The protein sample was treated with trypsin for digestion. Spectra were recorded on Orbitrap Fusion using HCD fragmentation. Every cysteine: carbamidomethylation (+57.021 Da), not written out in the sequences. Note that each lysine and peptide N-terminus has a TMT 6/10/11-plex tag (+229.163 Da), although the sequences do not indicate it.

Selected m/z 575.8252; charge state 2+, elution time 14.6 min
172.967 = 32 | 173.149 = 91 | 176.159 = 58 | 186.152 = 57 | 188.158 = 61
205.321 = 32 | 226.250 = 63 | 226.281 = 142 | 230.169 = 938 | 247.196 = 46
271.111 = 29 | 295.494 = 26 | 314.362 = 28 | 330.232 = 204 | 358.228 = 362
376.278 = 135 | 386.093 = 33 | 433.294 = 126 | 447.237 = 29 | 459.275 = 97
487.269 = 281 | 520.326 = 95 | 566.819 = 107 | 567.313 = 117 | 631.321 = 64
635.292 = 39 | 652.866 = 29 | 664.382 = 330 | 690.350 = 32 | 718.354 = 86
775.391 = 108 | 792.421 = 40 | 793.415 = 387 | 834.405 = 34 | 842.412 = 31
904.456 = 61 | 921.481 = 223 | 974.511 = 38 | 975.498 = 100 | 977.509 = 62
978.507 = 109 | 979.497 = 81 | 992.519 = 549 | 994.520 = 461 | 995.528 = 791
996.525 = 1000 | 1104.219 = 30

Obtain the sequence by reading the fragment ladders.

The precursor is at m/z 575.8252, its charge is 2+, and its neutral mass is 1149.636 Da.

Starting from water plus a proton (19.018), the y series reads from the C-terminus:
y1 376.278: +357.260 = K(+229.16)
y2 433.294: +57.016 = G
y3 520.326: +87.032 = S
y5 664.382: +144.056 = possibly G + S
y6 793.415: +129.033 = E
Last y -> MH+ (whole peptide): 357.23 = Q with the terminal +229.16

The b ions, taken from the N-terminus, build up from a proton (1.007):
b1 358.228: +357.221 = Q with the terminal +229.16
b2 487.269: +129.041 = E
b4 631.321: +144.052 = possibly G + S
b5 718.354: +87.033 = S
(MH+ - H2O) less the final b ion: 414.28 = possibly G + K(+229.16)

That gives QE<144.052>SGK; these steps do not settle the rest.

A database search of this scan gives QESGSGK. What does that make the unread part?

SG accounts for the 144.052 gap (calc. 144.053).
The peptide's calculated mass is 1149.640 Da.

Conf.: 0.99
Peak identities: 230.169 (intact tag) | 793.415 (y6) | 358.228 (b1) | 664.382 (y5) | 487.269 (b2) | 330.232 (a1) | 376.278 (y1) | 433.294 (y2) | 567.313 (precursor-NH3^2+) | 566.819 (precursor-H2O^2+) | 459.275 (a2) | 520.326 (y3) | 718.354 (b5) | 631.321 (b4)